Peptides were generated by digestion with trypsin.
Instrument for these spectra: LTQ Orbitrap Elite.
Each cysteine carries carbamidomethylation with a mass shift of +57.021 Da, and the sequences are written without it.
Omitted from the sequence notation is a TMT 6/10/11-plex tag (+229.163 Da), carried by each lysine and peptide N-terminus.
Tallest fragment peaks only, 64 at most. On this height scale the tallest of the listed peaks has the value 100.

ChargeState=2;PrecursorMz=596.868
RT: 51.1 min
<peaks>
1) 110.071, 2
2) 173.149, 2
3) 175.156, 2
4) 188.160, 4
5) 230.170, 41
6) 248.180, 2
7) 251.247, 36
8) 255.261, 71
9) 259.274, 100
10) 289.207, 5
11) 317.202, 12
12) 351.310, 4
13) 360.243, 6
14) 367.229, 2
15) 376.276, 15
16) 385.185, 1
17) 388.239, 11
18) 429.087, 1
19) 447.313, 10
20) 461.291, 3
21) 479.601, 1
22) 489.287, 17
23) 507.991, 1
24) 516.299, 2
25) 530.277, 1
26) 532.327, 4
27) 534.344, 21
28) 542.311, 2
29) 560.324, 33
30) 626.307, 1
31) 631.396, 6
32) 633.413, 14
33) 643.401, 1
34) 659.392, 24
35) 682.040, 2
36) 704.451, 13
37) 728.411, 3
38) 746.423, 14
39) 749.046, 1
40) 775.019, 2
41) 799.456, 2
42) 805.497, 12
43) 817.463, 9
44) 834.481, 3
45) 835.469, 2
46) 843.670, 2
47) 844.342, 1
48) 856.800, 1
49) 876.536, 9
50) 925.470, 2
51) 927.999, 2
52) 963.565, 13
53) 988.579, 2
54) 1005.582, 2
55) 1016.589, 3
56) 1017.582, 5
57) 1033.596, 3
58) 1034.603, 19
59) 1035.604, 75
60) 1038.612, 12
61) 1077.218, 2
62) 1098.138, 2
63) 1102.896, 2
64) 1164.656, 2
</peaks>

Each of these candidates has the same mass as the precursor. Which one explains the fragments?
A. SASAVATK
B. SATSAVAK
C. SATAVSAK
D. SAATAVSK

Best fit: C
Matched b and y ions: 6 for A, 10 for B, 14 for C and 8 for D.

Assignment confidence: 99%
Fragment ions: y1 376.276; y2 447.313; y3 534.344; y4 633.413; y5 704.451; y6 805.497; y7 876.536; b1 317.202; b2 388.239; b3 489.287; b4 560.324; b5 659.392; b6 746.423; b7 817.463; b4-H2O 542.311; b6-H2O 728.411; b7-H2O 799.456; a1 289.207; a2 360.243; a3 461.291; a4 532.327; a5 631.396; tag ion 230.170